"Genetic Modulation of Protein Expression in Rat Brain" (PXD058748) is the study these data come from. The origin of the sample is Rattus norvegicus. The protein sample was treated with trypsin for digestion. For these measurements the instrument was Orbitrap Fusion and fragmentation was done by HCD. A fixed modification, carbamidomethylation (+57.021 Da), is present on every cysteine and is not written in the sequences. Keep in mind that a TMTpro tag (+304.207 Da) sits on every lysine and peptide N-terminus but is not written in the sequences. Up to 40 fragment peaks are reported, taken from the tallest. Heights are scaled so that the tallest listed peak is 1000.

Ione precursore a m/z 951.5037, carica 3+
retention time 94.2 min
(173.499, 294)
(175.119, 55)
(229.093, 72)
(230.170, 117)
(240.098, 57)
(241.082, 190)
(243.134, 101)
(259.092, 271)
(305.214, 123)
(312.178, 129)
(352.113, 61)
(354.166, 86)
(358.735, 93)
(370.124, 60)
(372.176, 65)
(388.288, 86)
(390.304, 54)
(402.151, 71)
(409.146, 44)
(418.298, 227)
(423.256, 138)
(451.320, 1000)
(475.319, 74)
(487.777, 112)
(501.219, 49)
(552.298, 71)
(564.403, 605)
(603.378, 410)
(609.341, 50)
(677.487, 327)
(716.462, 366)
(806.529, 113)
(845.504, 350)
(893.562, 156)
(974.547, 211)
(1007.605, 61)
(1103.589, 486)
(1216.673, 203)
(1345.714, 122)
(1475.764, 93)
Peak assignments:
m/z 451.320: y1 +K
m/z 564.403: y2 +L
m/z 677.487: y3 +L
m/z 806.529: y4 +E
m/z 893.562: y5 +S
m/z 1007.605: y6 +N
m/z 418.298: b1 +L
m/z 475.319: b2 +G
m/z 603.378: b3 +Q
m/z 716.462: b4 +L
m/z 845.504: b5 +E
m/z 974.547: b6 +E
m/z 1103.589: b7 +E
m/z 1216.673: b8 +L
m/z 1345.714: b9 +E
m/z 390.304: a1
m/z 229.093: internal-NN
m/z 241.082: internal-EE-H2O
m/z 243.134: internal-LE
m/z 259.092: internal-EE
m/z 354.166: internal-LEE-H2O
m/z 372.176: internal-LEE
m/z 501.219: internal-LEEE
m/z 305.214: cleaved tag
Possible sequences:
#1 LGQLEEELEEEQNNSELLK	0.99
Modified residues: only the fixed ones
Formula: C110[13C]14H204N26[15N]4O45
Calculated monoisotopic mass: 2851.4948 Da
Mass error: -1.9 ppm
Intensity explained: 79%
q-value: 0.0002
Order not fixed by the main ion series: E10-N13